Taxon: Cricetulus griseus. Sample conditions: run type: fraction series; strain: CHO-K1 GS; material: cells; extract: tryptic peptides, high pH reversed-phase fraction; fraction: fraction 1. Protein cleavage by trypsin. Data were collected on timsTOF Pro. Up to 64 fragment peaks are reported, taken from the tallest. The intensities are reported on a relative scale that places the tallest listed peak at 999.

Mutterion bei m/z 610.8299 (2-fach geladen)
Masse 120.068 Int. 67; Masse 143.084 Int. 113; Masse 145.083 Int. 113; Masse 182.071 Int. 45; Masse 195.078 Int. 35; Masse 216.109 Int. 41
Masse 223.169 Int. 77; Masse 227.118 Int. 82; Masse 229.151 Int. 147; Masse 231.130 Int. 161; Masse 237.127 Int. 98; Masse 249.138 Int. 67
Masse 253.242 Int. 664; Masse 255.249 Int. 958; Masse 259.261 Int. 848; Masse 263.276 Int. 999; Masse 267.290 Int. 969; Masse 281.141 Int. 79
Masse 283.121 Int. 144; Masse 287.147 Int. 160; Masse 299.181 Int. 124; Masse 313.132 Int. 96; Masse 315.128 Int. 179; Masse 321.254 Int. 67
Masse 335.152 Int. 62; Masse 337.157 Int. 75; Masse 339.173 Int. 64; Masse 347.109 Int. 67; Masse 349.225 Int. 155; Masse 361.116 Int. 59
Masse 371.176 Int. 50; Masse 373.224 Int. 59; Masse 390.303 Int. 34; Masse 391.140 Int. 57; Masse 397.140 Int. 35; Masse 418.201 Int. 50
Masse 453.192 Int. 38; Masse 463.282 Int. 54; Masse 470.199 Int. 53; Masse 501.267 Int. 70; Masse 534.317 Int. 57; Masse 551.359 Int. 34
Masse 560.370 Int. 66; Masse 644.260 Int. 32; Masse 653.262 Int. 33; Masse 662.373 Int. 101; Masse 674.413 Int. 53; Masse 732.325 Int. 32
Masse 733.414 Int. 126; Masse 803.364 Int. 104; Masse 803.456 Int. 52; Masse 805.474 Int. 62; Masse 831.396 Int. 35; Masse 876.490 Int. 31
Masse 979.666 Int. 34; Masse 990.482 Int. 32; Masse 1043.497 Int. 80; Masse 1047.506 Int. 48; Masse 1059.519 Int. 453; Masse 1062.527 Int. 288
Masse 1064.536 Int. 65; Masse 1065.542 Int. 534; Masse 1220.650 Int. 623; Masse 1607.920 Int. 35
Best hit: (tmtpro)-IAANEENR - 0.75
Neutral mass: 1219.645 Da
Fragment matches: 390.30 -> a1, 418.20 -> y3, 560.37 -> b3, 644.26 -> y5-NH3, 674.41 -> b4, 732.33 -> y6, 803.36 -> y7, 803.46 -> b5, 1220.65 -> p